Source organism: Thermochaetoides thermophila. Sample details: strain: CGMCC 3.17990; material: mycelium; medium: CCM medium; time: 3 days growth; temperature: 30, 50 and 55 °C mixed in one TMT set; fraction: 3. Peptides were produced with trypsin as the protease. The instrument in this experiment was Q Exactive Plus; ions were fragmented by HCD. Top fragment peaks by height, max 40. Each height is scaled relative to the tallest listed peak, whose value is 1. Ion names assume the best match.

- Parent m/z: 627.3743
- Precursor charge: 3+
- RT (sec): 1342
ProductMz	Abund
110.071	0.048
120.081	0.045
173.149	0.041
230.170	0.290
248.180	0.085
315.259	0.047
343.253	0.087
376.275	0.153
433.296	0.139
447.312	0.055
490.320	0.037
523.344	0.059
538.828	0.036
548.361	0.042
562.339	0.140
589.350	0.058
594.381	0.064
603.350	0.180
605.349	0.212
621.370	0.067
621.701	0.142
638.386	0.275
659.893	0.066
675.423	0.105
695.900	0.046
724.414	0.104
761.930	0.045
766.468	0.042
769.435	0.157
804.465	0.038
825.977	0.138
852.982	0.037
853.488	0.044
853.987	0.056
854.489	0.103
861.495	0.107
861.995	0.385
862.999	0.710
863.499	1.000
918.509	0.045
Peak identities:
ion	m/z
y1+ +K(+229.16)	376.28
y2+ +G	433.30
y3+ +E	562.34
y4+ +I	675.42
y5+ +E	804.47
y6+ +N	918.51
y7++ +K(+229.16)	638.39
y8++ +D	695.90
y9++ +F	769.44
b1+ +(+229.16)-L	343.25
b2+ +F	490.32
b3+ +D	605.35
b5++ +K(+229.16)N	538.83
b6++ +E	603.35
b7++ +I	659.89
b8++ +E	724.41
a1+	315.26
parent-H2O+++	621.37
parent-NH3+++	621.70
immonium F	120.08
tag ion	230.17
Likeliest peptide: (+229.16)-LFDK(+229.16)NEIEGK(+229.16) - 99%
Modified residues: a TMT 6/10/11-plex tag on the N-terminus, a TMT 6/10/11-plex tag on K4 and a TMT 6/10/11-plex tag on K10
Elemental formula: C77[13C]12H145N16[15N]3O24
Theoretical neutral mass: 1879.1023 Da
Cleavages seen: 9 of 9
Source protein: Putative curved DNA-binding protein (CTHT_0023380, G0S4S7)